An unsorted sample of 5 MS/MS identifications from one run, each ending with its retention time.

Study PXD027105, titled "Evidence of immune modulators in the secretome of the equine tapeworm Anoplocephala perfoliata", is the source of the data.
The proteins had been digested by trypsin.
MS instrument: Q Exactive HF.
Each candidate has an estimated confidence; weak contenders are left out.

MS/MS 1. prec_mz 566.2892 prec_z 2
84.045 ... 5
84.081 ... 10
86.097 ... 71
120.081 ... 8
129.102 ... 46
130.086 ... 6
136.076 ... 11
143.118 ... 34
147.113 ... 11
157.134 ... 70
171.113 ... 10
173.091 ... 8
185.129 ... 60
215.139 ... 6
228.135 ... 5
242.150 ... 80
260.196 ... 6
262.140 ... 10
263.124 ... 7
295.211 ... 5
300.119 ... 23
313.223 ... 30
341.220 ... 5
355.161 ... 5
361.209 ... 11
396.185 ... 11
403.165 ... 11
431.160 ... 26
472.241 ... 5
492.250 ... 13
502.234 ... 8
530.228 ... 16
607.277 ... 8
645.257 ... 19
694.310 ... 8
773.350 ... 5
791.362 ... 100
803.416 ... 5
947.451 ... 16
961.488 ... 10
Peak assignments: 147.113 [y1 +K], 262.140 [y2 +D], 361.209 [y3 +V], 492.250 [y4 +M], 607.277 [y5 +D], 694.310 [y6 +S], 791.362 [y7 +P], 396.185 [y7++], 947.451 [y9 +GV], 185.129 [b2 +AL], 242.150 [b3 +G], 341.220 [b4 +V], 129.102 [y1-H2O], 130.086 [y1-NH3], 773.350 [y7-H2O], 157.134 [a2], 313.223 [a4], 143.118 [internal LG-CO], 171.113 [internal LG], 300.119 [internal PSD], 431.160 [internal PSDM], 530.228 [internal PSDMV], 645.257 [internal PSDMVD], 84.081 [K-NH3 immonium], 86.097 [L/I immonium]
ID: ALGVPSDMVDK
Probability: 0.99
Alternative assignments: none found
RT (min): 16.4

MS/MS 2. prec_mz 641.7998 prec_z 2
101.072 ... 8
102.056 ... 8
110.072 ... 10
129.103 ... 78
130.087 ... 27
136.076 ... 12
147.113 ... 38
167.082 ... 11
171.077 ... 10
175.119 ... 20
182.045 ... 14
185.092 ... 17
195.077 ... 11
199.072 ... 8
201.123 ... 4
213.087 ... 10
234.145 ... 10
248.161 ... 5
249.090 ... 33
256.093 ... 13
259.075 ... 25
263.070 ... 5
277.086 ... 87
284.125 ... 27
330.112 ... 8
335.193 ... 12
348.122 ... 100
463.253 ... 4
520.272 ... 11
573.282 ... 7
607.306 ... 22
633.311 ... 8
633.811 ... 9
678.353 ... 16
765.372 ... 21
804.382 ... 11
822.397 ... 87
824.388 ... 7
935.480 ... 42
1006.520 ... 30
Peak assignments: 147.113 [y1 +K], 234.145 [y2 +S], 335.193 [y3 +T], 463.253 [y4 +Q], 520.272 [y5 +G], 607.306 [y6 +S], 765.372 [y8 +SA], 822.397 [y9 +G], 935.480 [y10 +L], 1006.520 [y11 +A], 277.086 [b2 +M(ox)E], 348.122 [b3 +A], 129.103 [y1-H2O], 130.087 [y1-NH3], 804.382 [y9-H2O], 213.087 [b2-CH4SO], 259.075 [b2-H2O], 284.125 [b3-CH4SO], 330.112 [b3-H2O], 249.090 [a2], 101.072 [Q immonium], 102.056 [E immonium]
ID: M(ox)EALGSASGQTSK
Probability: 0.99
Alternative assignments: none found
RT (min): 12.2

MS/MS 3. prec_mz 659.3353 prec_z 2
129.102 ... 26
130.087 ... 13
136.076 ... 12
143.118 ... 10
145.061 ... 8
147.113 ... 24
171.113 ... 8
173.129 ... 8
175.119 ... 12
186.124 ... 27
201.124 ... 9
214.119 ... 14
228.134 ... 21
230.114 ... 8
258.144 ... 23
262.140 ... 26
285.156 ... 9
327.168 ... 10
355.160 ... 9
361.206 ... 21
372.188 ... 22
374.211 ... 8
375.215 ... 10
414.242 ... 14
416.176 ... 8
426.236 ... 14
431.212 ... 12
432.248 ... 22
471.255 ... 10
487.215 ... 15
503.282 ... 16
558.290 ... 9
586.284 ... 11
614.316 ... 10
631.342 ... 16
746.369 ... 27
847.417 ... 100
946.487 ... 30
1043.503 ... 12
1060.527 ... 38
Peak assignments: 147.113 [y1 +K], 262.140 [y2 +D], 361.206 [y3 +V], 432.248 [y4 +A], 503.282 [y5 +A], 631.342 [y6 +Q], 746.369 [y7 +D], 847.417 [y8 +T], 946.487 [y9 +V], 1060.527 [y10 +N], 145.061 [b2 +SG], 258.144 [b3 +I], 372.188 [b4 +N], 471.255 [b5 +V], 129.102 [y1-H2O], 130.087 [y1-NH3], 614.316 [y6-NH3], 1043.503 [y10-NH3], 355.160 [b4-NH3], 143.118 [internal GI-CO], 171.113 [internal GI], 173.129 [internal VT-CO], 186.124 [internal NV-CO], 201.124 [internal VT], 214.119 [internal NV], 228.134 [internal IN], 285.156 [internal GIN], 416.176 [internal TDQA]
ID: SGINVTDQAAVDK
Probability: 0.99
Alternative assignments: none found
RT (min): 14.6

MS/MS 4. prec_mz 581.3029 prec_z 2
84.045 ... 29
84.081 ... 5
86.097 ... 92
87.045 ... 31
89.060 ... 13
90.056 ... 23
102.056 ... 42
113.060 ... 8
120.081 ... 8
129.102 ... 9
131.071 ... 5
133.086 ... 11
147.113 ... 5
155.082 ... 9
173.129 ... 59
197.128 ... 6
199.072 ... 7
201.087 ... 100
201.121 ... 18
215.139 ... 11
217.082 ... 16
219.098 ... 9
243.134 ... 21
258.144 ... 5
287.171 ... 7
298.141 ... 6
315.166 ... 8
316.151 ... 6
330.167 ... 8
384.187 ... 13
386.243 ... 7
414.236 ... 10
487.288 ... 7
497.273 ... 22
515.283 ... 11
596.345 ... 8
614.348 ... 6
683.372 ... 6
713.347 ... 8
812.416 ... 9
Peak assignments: 90.056 [y1 +A], 219.098 [y2 +E], 201.121 [b2 +TV], 258.144 [b3 +G], 515.283 [b6 +SGI], 614.348 [b7 +V], 201.087 [y2-H2O], 384.187 [b5-H2O], 497.273 [b6-H2O], 596.345 [b7-H2O], 683.372 [b8-H2O], 812.416 [b9-H2O], 173.129 [a2], 487.288 [a6], 199.072 [internal SE-H2O], 215.139 [internal EI-CO], 217.082 [internal SE], 243.134 [internal EI], 298.141 [internal VSE-H2O], 315.166 [internal GSGI], 316.151 [internal VSE], 330.167 [internal SEI], 84.045 [E-H2O immonium], 86.097 [L/I immonium], 102.056 [E immonium]
ID: TVGSGIVSEIEA
Probability: 0.99
Alternative assignments: none found
RT (min): 19.2

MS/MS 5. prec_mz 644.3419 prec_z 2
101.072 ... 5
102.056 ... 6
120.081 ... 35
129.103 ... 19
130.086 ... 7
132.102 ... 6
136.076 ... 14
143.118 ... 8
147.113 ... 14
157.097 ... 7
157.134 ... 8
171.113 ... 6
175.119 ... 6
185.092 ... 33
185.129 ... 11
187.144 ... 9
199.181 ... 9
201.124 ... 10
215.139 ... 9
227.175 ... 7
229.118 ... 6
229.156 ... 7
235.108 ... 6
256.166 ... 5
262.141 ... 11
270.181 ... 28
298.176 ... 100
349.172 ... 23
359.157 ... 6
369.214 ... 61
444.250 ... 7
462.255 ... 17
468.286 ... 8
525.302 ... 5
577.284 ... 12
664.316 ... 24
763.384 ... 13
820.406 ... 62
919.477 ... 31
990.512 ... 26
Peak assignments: 147.113 [y1 +K], 262.141 [y2 +D], 349.172 [y3 +S], 462.255 [y4 +L], 577.284 [y5 +D], 664.316 [y6 +S], 763.384 [y7 +V], 820.406 [y8 +G], 919.477 [y9 +V], 990.512 [y10 +A], 185.092 [b2 +(ac)-AA], 298.176 [b3 +L], 369.214 [b4 +A], 468.286 [b5 +V], 525.302 [b6 +G], 129.103 [y1-H2O], 130.086 [y1-NH3], 444.250 [y4-H2O], 157.097 [a2], 270.181 [a3], 143.118 [internal AV-CO], 157.134 [internal AL-CO], 171.113 [internal AV], 185.129 [internal AL], 201.124 [internal LS], 229.118 [internal DL], 256.166 [internal ALA], 359.157 [internal GVSD]
ID: (ac)-AALAVGVSDLSDK
Probability: 0.99
Alternative assignments: none found
RT (min): 21.2